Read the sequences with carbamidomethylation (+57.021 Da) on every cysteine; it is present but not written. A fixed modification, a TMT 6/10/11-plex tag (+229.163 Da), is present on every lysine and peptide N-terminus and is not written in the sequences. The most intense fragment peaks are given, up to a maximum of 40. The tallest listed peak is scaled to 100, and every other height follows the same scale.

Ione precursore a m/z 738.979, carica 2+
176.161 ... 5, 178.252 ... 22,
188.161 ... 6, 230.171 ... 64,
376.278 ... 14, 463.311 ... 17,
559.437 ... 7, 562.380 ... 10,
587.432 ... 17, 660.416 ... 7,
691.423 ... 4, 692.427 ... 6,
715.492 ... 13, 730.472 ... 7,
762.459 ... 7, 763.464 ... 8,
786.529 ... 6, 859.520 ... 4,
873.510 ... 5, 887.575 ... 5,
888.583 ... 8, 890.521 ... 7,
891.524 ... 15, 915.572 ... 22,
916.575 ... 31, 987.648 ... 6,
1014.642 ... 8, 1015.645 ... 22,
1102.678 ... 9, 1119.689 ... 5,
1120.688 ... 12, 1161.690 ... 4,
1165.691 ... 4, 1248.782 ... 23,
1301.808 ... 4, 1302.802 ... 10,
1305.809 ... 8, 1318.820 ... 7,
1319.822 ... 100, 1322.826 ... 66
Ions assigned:
mz,ion
376.278,y1
463.311,y2
562.380,y3
691.423,y4
762.459,y5
890.521,y6
587.432,b1
715.492,b2
786.529,b3
915.572,b4
1014.642,b5
559.437,a1
887.575,a4
230.171,whole tag
Peptide candidates:
1. KQAEVSK, 99%
PTMs: only the fixed ones
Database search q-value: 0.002
Protein match: Putative cell wall binding repeat 2-containing protein (Dhaf_4483, B8FWI6)
Taxon: Desulfitobacterium hafniense
Measured neutral mass: 1475.943 Da
Order taken from the database: none

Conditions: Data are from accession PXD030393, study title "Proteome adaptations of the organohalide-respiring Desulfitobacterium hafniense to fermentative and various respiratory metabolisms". The biological material was derived from Desulfitobacterium hafniense DCB-2. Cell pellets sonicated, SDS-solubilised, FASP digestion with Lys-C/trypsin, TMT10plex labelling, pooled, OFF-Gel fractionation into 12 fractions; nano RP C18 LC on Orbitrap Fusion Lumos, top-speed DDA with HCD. Sample details: strain: DCB-2; material: cells; extract: OFF-Gel peptide fraction; fraction: 11. Protein digestion was performed with trypsin. Mass spectrometer: Orbitrap Fusion Lumos. Fragmentation method: HCD.